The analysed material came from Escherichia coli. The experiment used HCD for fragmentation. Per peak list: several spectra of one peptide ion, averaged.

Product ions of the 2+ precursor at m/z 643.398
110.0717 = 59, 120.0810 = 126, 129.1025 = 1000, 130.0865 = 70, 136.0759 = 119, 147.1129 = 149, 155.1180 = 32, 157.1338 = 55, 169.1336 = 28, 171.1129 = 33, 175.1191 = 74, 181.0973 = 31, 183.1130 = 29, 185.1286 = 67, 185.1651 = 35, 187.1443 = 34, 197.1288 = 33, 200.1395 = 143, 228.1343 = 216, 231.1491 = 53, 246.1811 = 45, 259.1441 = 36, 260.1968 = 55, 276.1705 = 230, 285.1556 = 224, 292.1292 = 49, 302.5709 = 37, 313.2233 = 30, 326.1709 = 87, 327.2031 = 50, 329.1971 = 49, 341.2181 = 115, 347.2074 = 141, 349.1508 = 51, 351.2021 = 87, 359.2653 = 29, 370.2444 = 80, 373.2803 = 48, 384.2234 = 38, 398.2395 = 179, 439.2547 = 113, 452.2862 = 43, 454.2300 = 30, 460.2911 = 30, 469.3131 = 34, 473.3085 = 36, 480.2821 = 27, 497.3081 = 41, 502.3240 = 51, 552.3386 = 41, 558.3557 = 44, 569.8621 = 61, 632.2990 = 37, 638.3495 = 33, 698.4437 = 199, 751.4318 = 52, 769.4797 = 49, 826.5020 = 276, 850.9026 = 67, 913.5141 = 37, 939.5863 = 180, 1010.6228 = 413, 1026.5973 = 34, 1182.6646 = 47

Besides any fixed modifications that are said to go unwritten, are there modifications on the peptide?
No, nothing to report.

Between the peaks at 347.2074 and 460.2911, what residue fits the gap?
The spacing comes out at 113.0837. That corresponds to leucine or isoleucine (L/I), residue mass 113.0841.

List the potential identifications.
FKALGAPVELIK (firm, 99%)

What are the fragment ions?
immonium F at 120.0810; y1-H2O at 129.1025; y1-NH3 at 130.0865; y1 at 147.1129; internal AL-CO at 157.1338; internal PV-CO at 169.1336; internal LG at 171.1129; internal AL at 185.1286; internal PV at 197.1288; internal KA at 200.1395; b2-NH3 at 259.1441; y2 at 260.1968; b2 at 276.1705; internal KAL at 313.2233; internal PVE at 326.1709; b3-H2O at 329.1971; b3 at 347.2074; internal KALG at 370.2444; y3 at 373.2803; b8-NH3(2+) at 384.2234; internal PVEL at 439.2547; b4 at 460.2911; y4 at 502.3240; internal PVELI at 552.3386; y11(2+) at 569.8621; y6 at 698.4437; y7 at 769.4797; y8 at 826.5020; b9 at 913.5141; y9 at 939.5863; y10 at 1010.6228; b10 at 1026.5973

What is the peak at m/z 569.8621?
The peak at m/z 569.8621 is the ion y11(2+), which here means the last 11 residues (KALGAPVELIK), charge 2+.